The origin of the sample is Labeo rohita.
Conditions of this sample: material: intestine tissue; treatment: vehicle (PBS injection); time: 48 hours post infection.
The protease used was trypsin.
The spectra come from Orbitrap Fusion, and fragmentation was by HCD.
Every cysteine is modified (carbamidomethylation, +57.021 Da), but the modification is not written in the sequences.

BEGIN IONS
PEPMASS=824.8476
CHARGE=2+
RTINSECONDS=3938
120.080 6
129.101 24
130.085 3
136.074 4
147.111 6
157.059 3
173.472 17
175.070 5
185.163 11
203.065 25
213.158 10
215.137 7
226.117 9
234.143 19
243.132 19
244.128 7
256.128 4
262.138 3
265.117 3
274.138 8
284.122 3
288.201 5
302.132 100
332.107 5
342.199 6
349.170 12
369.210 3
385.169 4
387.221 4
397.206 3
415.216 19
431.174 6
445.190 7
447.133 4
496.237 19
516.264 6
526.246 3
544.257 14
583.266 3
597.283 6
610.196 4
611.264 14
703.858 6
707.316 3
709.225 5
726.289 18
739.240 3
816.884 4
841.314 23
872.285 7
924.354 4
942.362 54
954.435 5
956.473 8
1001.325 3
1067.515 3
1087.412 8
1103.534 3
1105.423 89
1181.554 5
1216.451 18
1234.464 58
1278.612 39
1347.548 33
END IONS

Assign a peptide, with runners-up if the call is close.
#1 SDVLEYTDDDFDSK | confident

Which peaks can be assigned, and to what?
immonium F = 120.080, y(1)-H2O = 129.101, y(1)-NH3 = 130.085, immonium Y = 136.074, y(1) = 147.111, a(2) = 175.070, int(VL-CO) = 185.163, b(2) = 203.065, int(VL) = 213.158, int(LE-CO) = 215.137, y(2) = 234.143, int(LE) = 243.132, int(YT) = 265.117, a(3) = 274.138, b(3)-H2O = 284.122, b(3) = 302.132, int(TDD) = 332.107, int(VLE) = 342.199, y(3) = 349.170, a(4) = 387.221, b(4)-H2O = 397.206, b(4) = 415.216, int(TDDD) = 447.133, y(4) = 496.237, a(5) = 516.264, b(5)-H2O = 526.246, b(5) = 544.257, y(5) = 611.264, b(6) = 707.316, y(6) = 726.289, y(7) = 841.314, y(8)-H2O = 924.354, y(8) = 942.362, y(9)-H2O = 1087.412, y(9) = 1105.423, y(10)-H2O = 1216.451, y(10) = 1234.464, y(11) = 1347.548

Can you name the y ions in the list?
y1, y2, y3, y4, y5, y6, y7, y8, y9, y10 and y11.

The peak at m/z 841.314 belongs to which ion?
Peak at m/z 841.314, assigned y(7): the last 7 residues (DDDFDSK), charge 1+.

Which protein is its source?
Protein disulfide-isomerase (H4Q32_018388, A0ABQ8LC66), residues 83 to 96 (not unique: other genes encoding it, 1).

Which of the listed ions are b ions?
b2, b3, b4, b5 and b6.